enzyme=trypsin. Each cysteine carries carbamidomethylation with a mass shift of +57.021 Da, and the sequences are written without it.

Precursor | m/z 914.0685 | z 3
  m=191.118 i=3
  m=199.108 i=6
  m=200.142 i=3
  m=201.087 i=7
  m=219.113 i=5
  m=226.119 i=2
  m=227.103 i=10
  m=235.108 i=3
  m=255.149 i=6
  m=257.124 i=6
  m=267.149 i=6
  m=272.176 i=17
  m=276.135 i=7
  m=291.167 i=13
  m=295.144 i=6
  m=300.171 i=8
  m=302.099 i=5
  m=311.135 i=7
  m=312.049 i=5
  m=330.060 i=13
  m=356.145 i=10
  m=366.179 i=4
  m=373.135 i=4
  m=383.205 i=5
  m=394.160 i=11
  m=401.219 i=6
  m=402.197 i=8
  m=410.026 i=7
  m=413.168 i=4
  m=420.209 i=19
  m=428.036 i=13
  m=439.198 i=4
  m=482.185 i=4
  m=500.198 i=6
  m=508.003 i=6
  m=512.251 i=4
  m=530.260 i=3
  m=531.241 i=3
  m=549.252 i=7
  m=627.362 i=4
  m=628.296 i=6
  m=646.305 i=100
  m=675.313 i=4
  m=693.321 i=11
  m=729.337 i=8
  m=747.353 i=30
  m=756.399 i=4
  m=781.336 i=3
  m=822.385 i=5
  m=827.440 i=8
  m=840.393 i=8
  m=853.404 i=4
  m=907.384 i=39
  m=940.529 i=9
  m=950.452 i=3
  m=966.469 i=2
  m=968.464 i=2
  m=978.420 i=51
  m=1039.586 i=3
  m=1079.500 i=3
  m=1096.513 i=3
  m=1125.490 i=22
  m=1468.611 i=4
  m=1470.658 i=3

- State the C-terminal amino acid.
  Lysine, written K.

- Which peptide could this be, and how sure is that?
  #1 WLTEYFQQAEGDFFACTPEEGSK, probability 99%

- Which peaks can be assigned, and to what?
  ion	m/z
y3 +GSK	291.167
y4 +E	420.209
y5 +E	549.252
y6 +P	646.305
y7 +T	747.353
y8 +C	907.384
y9 +A	978.420
y10 +F	1125.490
b2 +WL	300.171
b3 +T	401.219
b4 +E	530.260
b5 +Y	693.321
b6 +F	840.393
b8 +QQ	1096.513
y4-H2O	402.197
y5-H2O	531.241
y6-H2O	628.296
y7-H2O	729.337
b3-H2O	383.205
b4-H2O	512.251
b5-H2O	675.313
b6-H2O	822.385
a2	272.176
internal-FA-CO	191.118
internal-TP	199.108
internal-AE	201.087
internal-FA	219.113
internal-PE	227.103
internal-QQ	257.124
internal-FF-CO	267.149
internal-FQ	276.135
internal-FF	295.144
internal-EGD	302.099
internal-PEE	356.145
internal-FFA	366.179
internal-AEGD	373.135
internal-TEY	394.160
internal-PEEG	413.168
internal-YFQ	439.198
internal-PEEGS	500.198

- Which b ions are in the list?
  b2, b3, b4, b5, b6 and b8.

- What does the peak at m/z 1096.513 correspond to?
  m/z 1096.513 is assigned as b8, that is, the first 8 residues (WLTEYFQQ), charge 1+.